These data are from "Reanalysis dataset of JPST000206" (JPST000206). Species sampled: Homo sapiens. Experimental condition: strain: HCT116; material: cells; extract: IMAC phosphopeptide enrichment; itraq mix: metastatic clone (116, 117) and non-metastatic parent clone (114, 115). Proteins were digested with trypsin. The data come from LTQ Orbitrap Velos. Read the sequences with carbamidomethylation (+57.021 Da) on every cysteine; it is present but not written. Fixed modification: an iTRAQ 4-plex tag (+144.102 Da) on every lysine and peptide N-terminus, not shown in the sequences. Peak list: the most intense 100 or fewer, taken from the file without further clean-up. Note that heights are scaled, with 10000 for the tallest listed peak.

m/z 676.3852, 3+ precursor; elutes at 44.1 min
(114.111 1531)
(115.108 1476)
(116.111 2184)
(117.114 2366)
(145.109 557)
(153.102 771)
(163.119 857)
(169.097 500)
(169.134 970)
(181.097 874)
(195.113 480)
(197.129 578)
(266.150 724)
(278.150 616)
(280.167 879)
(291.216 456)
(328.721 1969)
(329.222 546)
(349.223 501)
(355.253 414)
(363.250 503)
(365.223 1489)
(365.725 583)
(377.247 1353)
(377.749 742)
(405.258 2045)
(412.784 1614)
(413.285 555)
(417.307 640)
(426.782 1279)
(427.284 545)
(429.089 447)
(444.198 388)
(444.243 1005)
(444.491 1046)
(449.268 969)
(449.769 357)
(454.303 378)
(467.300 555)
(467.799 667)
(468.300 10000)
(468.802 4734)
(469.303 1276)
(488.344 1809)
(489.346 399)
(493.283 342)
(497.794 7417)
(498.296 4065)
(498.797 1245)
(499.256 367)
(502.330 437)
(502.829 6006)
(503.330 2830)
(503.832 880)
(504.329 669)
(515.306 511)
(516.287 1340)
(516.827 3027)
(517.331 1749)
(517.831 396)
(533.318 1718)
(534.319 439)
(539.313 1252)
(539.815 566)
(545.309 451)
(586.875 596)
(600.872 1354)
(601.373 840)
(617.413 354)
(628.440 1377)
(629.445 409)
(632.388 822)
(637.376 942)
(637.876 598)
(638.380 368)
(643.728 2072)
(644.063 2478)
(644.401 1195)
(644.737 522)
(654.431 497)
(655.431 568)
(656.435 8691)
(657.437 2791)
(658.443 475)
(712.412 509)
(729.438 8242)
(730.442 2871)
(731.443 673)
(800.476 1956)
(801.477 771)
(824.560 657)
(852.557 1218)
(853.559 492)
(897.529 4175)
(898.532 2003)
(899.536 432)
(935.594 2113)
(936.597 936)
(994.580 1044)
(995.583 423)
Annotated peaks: y1 +K at 291.216 | y2 +N at 405.258 | y3 +Q at 533.318 | y4 +V at 632.388 | y5 +P at 729.438 | y5++ at 365.223 | y6 +A at 800.476 | y7 +P at 897.529 | y7++ at 449.268 | y8 +P at 994.580 | y8++ at 497.794 | b1 +K at 417.307 | b2 +A at 488.344 | b4 +PA at 656.435 | b4++ at 328.721 | b5++ +P at 377.247 | b6 +V at 852.557 | b6++ at 426.782 | y3-H2O at 515.306 | y3-NH3 at 516.287 | y5-NH3 at 712.412 | y9-H3PO4++ at 539.313 | y11-H3PO4++ at 637.376 | b7-H3PO4 at 935.594 | b7-H3PO4++ at 468.300 | b8-H3PO4++ at 516.827 | b10-H3PO4++ at 600.872 | a4 at 628.440 | a6 at 824.560 | prec-H3PO4+++ at 643.728 | int AP at 169.097 | int PV-CO at 169.134 | int PP at 195.113 | int PV at 197.129 | int PAP at 266.150 | int PAPVQ at 493.283 | cleaved tag at 145.109 | tag reporter at 114.111 | tag reporter at 115.108 | tag reporter at 116.111 | tag reporter at 117.114 | b4++ isotope at 329.222 | y5++ isotope at 365.725 | b5++ isotope at 377.749 | b6++ isotope at 427.284 | y7++ isotope at 449.769 | b7-H3PO4++ isotope at 468.802 | b7-H3PO4++ 2nd isotope at 469.303 | b2 isotope at 489.346 | y8++ isotope at 498.296 | y8++ 2nd isotope at 498.797 | b8-H3PO4++ isotope at 517.331 | b8-H3PO4++ 2nd isotope at 517.831 | y3 isotope at 534.319 | y9-H3PO4++ isotope at 539.815 | b10-H3PO4++ isotope at 601.373 | a4 isotope at 629.445 | y11-H3PO4++ isotope at 637.876 | y11-H3PO4++ 2nd isotope at 638.380 | prec-H3PO4+++ isotope at 644.063 | prec-H3PO4+++ 2nd isotope at 644.401 | prec-H3PO4+++ 3rd isotope at 644.737 | b4 isotope at 657.437 | b4 2nd isotope at 658.443 | y5 isotope at 730.442 | y5 2nd isotope at 731.443 | y6 isotope at 801.477 | b6 isotope at 853.559 | y7 isotope at 898.532 | y7 2nd isotope at 899.536 | b7-H3PO4 isotope at 936.597 | y8 isotope at 995.583
Peptide matches:
1. KAPAPVT(ph)PPAPVQNK | secure, 99%
Formula: C81[13C]9H152N22[15N]3O25P | Precursor error: -0.2 ppm | Explained intensity: 82% | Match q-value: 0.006 | Protein: DNA excision repair protein ERCC-6 (ERCC6, Q03468) | Location: 297-311 | Precursor neutral mass: 2026.134 Da